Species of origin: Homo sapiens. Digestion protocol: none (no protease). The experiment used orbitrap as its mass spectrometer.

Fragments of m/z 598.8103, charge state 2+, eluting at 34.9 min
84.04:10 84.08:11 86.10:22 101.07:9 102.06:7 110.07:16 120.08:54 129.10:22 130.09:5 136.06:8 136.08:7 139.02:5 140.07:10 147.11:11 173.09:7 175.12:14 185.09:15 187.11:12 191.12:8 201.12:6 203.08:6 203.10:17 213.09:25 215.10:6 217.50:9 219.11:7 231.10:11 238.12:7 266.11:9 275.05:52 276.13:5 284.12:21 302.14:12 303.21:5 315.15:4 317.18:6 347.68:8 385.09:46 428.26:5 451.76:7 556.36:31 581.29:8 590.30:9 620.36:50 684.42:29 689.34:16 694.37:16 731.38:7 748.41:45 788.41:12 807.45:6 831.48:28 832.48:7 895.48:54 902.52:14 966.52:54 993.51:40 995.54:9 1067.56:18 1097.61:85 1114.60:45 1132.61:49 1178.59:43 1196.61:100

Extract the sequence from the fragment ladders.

A neutral mass of 1195.606 Da follows from the precursor at m/z 598.8103 with charge 2+.

The y series goes from the C-terminus, and its starting value is water plus a proton (19.018):
y1 147.11: +128.09 = K
y2 303.21: +156.10 = R
y ion 620.36: +317.15 = a gap, left open
y ion 748.41: +128.05 = Q
y ion 895.48: +147.07 = F
y ion 966.52: +71.04 = A
y ion 1067.56: +101.04 = T
Subtract the last y ion from the whole peptide (MH+): 129.05 = E

The b series goes from the N-terminus, and its starting value is a proton (1.007):
b2 231.10: +230.09 = maybe E + T, or M + V; order not shown
b3 302.14: +71.04 = A

The steps fix ETAFQ[gap 317.15]RK, where a mass stands for residues that they leave open.

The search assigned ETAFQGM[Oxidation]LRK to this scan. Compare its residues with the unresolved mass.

GM[Oxidation]L weighs 317.141, for the gap of 317.15.
Whole peptide: calculated 1195.602 Da, measured 1195.606.

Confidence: very high
Interpreted peaks: [(147.11, "y1+"), (303.21, "y2+"), (620.36, "y5+"), (748.41, "y6+"), (895.48, "y7+"), (966.52, "y8+"), (1067.56, "y9+"), (231.10, "b2+"), (302.14, "b3+"), (129.10, "y1-H2O+"), (130.09, "y1-NH3+"), (556.36, "y5-CH4SO+"), (684.42, "y6-CH4SO+"), (731.38, "y6-NH3+"), (831.48, "y7-CH4SO+"), (902.52, "y8-CH4SO+"), (213.09, "b2-H2O+"), (284.12, "b3-H2O+"), (102.06, "a1+"), (203.10, "a2+"), (590.30, "precursor-NH3++"), (1196.61, "precursor+"), (84.04, "immonium E-H2O"), (84.08, "immonium K-NH3"), (86.10, "immonium L/I"), (101.07, "immonium Q"), (120.08, "immonium F")]